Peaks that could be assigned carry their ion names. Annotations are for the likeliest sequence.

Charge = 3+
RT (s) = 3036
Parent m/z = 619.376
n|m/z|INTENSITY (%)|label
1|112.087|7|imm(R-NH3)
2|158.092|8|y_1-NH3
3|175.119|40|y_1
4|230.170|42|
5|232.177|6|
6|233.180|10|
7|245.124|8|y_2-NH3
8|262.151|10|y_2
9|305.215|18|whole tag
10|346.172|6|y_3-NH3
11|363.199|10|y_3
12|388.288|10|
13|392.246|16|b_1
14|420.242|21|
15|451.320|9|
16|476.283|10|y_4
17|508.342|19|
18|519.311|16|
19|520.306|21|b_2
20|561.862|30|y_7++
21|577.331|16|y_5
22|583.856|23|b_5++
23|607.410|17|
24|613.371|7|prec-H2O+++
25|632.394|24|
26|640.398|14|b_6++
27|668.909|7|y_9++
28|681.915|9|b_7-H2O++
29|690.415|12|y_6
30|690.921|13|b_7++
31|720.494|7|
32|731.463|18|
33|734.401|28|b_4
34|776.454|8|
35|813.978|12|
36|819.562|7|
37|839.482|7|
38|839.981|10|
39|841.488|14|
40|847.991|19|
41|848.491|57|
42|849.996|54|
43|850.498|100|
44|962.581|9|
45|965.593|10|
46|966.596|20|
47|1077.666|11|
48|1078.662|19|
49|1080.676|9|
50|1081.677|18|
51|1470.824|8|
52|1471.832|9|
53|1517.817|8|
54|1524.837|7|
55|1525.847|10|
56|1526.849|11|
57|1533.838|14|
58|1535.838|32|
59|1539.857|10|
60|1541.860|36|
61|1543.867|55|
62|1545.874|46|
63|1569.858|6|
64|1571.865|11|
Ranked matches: {"(tmtpro)-SQVDK(tmtpro)LTLTSR": 0.99}
Modified residues: a TMTpro tag on the N-terminus and a TMTpro tag on K5
Calculated monoisotopic mass: 1855.1024 Da
Matched intensity: 27%
Bond coverage: 9 of 10
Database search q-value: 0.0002
Protein match: Ornithine aminotransferase, mitochondrial (OAT, P04181)
Residues: 103-113
Neutral mass: 1855.106 Da
Stretches of unproven order: V3-D4

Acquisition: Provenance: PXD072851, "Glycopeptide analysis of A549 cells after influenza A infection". Sample details: organism: Homo sapiens; influenza A virus; strain: A549; material: cells; fraction: F13. The peptides come from proteins digested with trypsin. For these spectra the fragmentation method was HCD.